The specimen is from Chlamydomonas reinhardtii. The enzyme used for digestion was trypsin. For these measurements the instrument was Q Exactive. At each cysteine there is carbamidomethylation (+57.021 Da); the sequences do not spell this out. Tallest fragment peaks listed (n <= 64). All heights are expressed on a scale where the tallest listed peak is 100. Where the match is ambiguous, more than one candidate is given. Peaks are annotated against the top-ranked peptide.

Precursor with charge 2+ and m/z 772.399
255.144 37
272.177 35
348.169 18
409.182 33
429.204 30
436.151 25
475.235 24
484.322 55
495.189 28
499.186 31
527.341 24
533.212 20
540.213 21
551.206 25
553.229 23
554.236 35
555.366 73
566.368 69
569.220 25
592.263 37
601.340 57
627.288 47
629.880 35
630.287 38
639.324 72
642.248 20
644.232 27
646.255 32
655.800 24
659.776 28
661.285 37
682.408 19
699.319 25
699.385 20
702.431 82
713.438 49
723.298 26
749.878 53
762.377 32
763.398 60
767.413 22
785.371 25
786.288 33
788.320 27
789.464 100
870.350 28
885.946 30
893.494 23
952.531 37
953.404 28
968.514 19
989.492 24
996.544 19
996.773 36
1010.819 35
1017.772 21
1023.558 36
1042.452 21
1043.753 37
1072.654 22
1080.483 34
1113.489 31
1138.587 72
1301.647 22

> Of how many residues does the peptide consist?
Its length is 13 residues.

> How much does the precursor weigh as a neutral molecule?
The neutral mass is 1542.783 Da, from (m/z − 1.00728) × 2.

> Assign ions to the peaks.
272.177 -> y2 | 484.322 -> y4 | 555.366 -> y5 | 702.431 -> y6 | 789.464 -> y7 | 952.531 -> y8 | 1023.558 -> y9 | 1138.587 -> y10 | 1301.647 -> y11 | 592.263 -> b5 | 255.144 -> y2-NH3 | 1042.452 -> b9-H2O | 763.398 -> precursor-H2O^2+

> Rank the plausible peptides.
ELYDAYSFAVIPR (high, 99%)

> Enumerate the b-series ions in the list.
b5.